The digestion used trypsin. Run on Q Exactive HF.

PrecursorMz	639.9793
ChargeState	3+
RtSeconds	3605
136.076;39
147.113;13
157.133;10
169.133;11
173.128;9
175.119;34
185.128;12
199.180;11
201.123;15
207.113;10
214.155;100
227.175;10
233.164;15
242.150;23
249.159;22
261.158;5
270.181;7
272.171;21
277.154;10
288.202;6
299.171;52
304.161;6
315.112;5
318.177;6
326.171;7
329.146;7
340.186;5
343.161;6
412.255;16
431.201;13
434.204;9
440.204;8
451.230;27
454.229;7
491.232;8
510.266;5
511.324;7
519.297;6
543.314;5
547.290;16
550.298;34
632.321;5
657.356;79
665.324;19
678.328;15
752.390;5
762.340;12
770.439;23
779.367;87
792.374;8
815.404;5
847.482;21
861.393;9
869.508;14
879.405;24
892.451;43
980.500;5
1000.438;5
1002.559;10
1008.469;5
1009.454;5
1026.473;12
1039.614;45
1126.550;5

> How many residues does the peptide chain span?
It has 16 residues.

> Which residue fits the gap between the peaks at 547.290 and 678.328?
Observed difference: 131.038. Matching residue: methionine (M). Residue mass: 131.040.

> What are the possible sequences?
- KAM(ox)SIMNSFVNDLFER 90%

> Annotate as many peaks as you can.
175.119 y1
304.161 y2
329.146 int VND
343.161 int NDL
431.201 b8-H2O++
434.204 b4
440.204 b8++
451.230 y3
519.297 a5
547.290 b5
678.328 b6
792.374 b7
815.404 b8-CH4SO
861.393 b8-H2O
879.405 b8
892.451 y7
1008.469 b9-H2O
1009.454 b9-NH3
1026.473 b9
1126.550 y9

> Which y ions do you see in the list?
y1, y2, y3, y7 and y9.

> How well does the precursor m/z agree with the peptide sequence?
Calculation gives m/z 639.9781, hence an error of +1.9 ppm.